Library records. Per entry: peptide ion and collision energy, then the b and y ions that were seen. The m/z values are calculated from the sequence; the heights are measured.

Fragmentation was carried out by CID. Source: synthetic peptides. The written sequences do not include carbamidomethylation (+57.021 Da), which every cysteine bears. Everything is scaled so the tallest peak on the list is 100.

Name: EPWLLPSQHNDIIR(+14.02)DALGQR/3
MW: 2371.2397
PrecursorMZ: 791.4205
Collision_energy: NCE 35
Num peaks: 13
272.66 2 y5^2+
528.32 3 y9^2+
544.32 1 y5
639.35 2 b5
711.38 3 y12^2+
715.86 13 b12^2+
772.40 1 b13^2+
775.41 1 y13^2+
818.93 2 y14^2+
867.46 100 y15^2+
924.00 17 y16^2+
980.54 4 y17^2+
1073.58 2 y18^2+

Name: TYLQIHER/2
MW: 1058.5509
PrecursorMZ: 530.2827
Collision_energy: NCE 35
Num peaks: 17
175.12 8 y1
265.12 54 b2
277.66 1 y4^2+
304.16 22 y2
341.69 3 y5^2+
378.20 16 b3
378.71 2 b6^2+
398.23 100 y6^2+
441.22 62 y3
479.76 25 y7^2+
506.26 12 b4
554.30 62 y4
619.34 8 b5
682.36 77 y5
756.40 13 b6
795.45 86 y6
885.45 9 b7

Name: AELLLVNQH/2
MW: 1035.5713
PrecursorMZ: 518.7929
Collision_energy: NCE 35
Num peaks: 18
156.08 2 y1
201.09 17 b2
249.13 2 y4^2+
284.14 3 y2
314.17 34 b3
362.21 2 y6^2+
398.18 77 y3
418.75 40 y7^2+
427.26 43 b4
483.27 9 y8^2+
497.25 100 y4
540.34 45 b5
610.33 86 y5
639.41 84 b6
723.41 40 y6
753.45 4 b7
836.50 26 y7
881.51 3 b8

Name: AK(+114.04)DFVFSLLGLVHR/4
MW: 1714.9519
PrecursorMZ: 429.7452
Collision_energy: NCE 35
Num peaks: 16
291.18 4 y5^2+
298.86 2 y8^3+
314.18 1 b2
338.18 13 b5^2+
347.72 48 y6^2+
380.90 2 y10^3+
404.26 6 y7^2+
411.25 3 y3
411.71 7 b6^2+
447.78 33 y8^2+
455.23 1 b7^2+
521.31 100 y9^2+
570.85 6 y10^2+
576.28 7 b4
581.35 1 y5
675.35 11 b5

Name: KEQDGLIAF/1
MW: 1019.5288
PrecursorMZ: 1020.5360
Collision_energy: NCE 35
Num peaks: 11
350.21 1 y3
386.20 7 b3
501.23 59 b4
520.31 1 y5
558.25 4 b5
635.34 4 y6
671.34 31 b6
763.40 6 y7
784.42 100 b7
855.46 96 b8
892.44 3 y8

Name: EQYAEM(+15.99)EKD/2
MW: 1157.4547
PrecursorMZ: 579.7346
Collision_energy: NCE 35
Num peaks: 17
258.11 16 b2
262.14 23 y2
369.65 1 y6^2+
391.18 26 y3
421.17 6 b3
451.18 49 y7^2+
492.21 9 b4
513.22 23 b8^2+
515.21 9 y8^2+
538.22 100 y4
621.25 4 b5
667.26 95 y5
738.30 85 y6
768.29 12 b6
897.33 9 b7
901.36 78 y7
1025.42 1 b8

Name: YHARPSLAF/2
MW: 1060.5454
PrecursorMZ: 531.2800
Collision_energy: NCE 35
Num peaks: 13
166.09 6 y1
237.12 5 y2
301.13 43 b2
372.17 8 b3
413.22 17 b7^2+
448.74 100 b8^2+
449.75 29 y8^2+
690.39 8 y6
712.35 1 b6
761.43 57 y7
825.44 11 b7
896.47 13 b8
898.49 1 y8

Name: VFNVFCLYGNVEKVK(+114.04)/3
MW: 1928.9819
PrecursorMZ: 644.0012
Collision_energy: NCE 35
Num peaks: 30
244.66 2 y3^2+
247.14 12 b2
261.16 13 y1
358.72 6 y5^2+
360.22 6 y2
361.19 19 b3
415.74 6 y6^2+
444.25 7 y7^2+
460.26 15 b4
488.32 10 y3
525.78 17 y8^2+
582.32 15 y9^2+
607.32 20 b5
617.36 71 y4
662.34 18 y10^2+
716.43 9 y5
735.87 40 y11^2+
767.35 11 b6
785.41 29 y12^2+
785.89 12 b13^2+
830.47 7 y6
835.42 13 b14^2+
842.43 100 y13^2+
880.44 9 b7
887.49 9 y7
915.96 15 y14^2+
1043.50 7 b8
1050.56 2 y8
1100.52 2 b9
1214.57 2 b10

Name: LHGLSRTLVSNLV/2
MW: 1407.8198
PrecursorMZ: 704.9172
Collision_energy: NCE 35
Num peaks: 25
231.17 1 y2
251.15 10 b2
308.17 2 b3
345.21 2 y3
421.26 3 b4
432.25 6 y4
439.76 2 b8^2+
489.30 8 b9^2+
508.29 2 b5
531.31 5 y5
532.81 4 b10^2+
589.84 53 b11^2+
644.40 3 y6
646.38 100 b12^2+
648.38 12 y12^2+
664.39 6 b6
765.44 2 b7
878.52 11 b8
901.55 3 y8
977.59 38 b9
988.58 6 y9
1064.62 6 b10
1101.66 2 y10
1158.68 22 y11
1178.66 2 b11

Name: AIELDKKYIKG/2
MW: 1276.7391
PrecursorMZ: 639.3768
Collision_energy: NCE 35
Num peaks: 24
185.13 1 b2
204.13 3 y2
314.17 5 b3
317.22 2 y3
368.74 1 y6^2+
426.25 1 y7^2+
427.26 2 b4
480.28 5 y4
481.27 2 b8^2+
482.79 5 y8^2+
537.81 11 b9^2+
542.28 5 b5
547.32 19 y9^2+
601.86 100 b10^2+
603.86 6 y10^2+
608.38 9 y5
670.38 1 b6
736.47 12 y6
798.47 5 b7
851.50 8 y7
961.54 5 b8
964.58 8 y8
1074.62 23 b9
1093.63 8 y9

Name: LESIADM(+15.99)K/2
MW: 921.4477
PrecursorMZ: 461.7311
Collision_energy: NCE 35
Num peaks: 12
243.13 44 b2
294.15 14 y2
330.17 7 b3
405.19 2 y7^2+
409.18 8 y3
443.25 10 b4
480.21 18 y4
514.29 2 b5
593.30 9 y5
629.31 7 b6
680.33 100 y6
809.37 4 y7

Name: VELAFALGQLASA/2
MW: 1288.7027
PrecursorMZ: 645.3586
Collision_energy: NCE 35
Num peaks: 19
229.12 5 b2
248.12 2 y3
342.20 6 b3
361.21 5 y4
413.24 10 b4
489.27 4 y5
546.29 91 y6
560.31 51 b5
631.34 47 b6
659.37 38 y7
730.41 57 y8
744.43 100 b7
801.45 5 b8
877.48 20 y9
929.51 10 b9
948.51 9 y10
1042.59 11 b10
1061.60 2 y11
1113.63 28 b11

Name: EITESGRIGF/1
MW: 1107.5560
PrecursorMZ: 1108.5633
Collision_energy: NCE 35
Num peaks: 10
492.29 6 y4
549.31 4 y5
560.26 4 b5
636.35 100 y6
765.39 8 y7
773.38 52 b7
866.44 11 y8
886.46 6 b8
943.48 38 b9
979.52 88 y9